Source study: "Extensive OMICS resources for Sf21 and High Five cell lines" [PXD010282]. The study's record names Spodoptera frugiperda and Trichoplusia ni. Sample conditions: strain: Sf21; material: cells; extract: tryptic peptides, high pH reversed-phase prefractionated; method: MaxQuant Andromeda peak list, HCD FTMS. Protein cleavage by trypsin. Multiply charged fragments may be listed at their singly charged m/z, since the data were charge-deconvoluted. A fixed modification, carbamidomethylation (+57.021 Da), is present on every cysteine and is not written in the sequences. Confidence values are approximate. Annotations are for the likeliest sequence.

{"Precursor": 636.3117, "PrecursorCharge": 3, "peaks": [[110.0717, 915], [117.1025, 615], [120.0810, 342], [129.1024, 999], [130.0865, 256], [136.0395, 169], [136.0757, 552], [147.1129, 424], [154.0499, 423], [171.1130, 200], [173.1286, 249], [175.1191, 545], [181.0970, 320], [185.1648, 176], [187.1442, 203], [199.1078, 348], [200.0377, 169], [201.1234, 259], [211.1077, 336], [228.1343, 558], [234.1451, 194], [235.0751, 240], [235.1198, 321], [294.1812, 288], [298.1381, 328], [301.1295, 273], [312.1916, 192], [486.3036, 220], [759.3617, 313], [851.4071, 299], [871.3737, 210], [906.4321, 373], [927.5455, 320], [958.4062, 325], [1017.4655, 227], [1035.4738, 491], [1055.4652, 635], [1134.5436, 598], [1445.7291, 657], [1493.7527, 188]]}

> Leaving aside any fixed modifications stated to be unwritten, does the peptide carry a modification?
Yes, the peptide bears oxidation on M4.

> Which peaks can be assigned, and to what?
imm(H): 110.0717
imm(F): 120.0810
y1-H2O: 129.1024
y1-NH3: 130.0865
y1: 147.1129
internal PT-CO: 171.1130
internal PT-H2O: 181.0970
internal PT: 199.1078
b2-NH3: 211.1077
b2: 228.1343
y2: 234.1451
internal SM(+15.99): 235.0751
internal PTI-H2O: 294.1812
b3-NH3: 298.1381
internal PTI: 312.1916
y7: 759.3617
y8: 906.4321
y9-H2O: 1017.4655
y9: 1035.4738
y10: 1134.5436
y13: 1445.7291

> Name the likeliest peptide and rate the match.
VQSM(+15.99)PTIVEFSHETASK
ID confidence: 0.99
Next best: none in contention

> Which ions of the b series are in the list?
b2.

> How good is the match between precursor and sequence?
Calculated m/z: 636.3120; error: -0.5 ppm.

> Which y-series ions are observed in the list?
y1, y2, y7, y8, y9, y10 and y13.

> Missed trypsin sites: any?
No.